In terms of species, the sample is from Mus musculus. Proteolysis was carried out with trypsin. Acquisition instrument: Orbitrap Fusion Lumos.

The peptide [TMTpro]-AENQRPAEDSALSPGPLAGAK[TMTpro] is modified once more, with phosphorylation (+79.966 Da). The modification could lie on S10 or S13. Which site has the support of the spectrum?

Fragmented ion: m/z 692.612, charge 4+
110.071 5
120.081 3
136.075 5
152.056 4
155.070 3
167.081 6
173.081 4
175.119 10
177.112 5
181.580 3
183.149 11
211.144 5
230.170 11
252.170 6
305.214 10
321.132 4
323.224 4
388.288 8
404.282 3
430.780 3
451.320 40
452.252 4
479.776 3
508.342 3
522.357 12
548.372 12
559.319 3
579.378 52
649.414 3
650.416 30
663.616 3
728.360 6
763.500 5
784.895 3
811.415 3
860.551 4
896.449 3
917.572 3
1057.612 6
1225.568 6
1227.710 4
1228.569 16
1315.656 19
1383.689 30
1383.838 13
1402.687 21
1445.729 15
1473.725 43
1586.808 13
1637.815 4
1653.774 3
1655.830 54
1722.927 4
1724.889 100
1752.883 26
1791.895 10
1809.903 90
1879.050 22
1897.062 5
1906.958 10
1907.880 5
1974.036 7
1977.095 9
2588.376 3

Site: S13. Peptide: [TMTpro]-AENQRPAEDSALS[Phospho]PGPLAGAK[TMTpro]. A modification at S13 accounts for b10 at 1402.687, b11 at 1473.725 and b12 at 1586.808, whereas one at S10 does not.

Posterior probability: 98%
Labelled peaks:
- 183.149: int PL-CO
- 211.144: int PL
- 305.214: tag ion
- 430.780: y6^2
- 451.320: y1
- 452.252: b5^2
- 522.357: y2
- 579.378: y3
- 650.416: y4
- 728.360: b11-H2O^2
- 763.500: y5
- 784.895: b12-H2O^2
- 860.551: y6
- 917.572: y7
- 1315.656: b9
- 1402.687: b10
- 1445.729: a11
- 1473.725: b11
- 1586.808: b12
- 1655.830: b13-H3PO4
- 1752.883: b14-H3PO4
- 1809.903: b15-H3PO4
- 1906.958: b16-H3PO4
- 1907.880: b15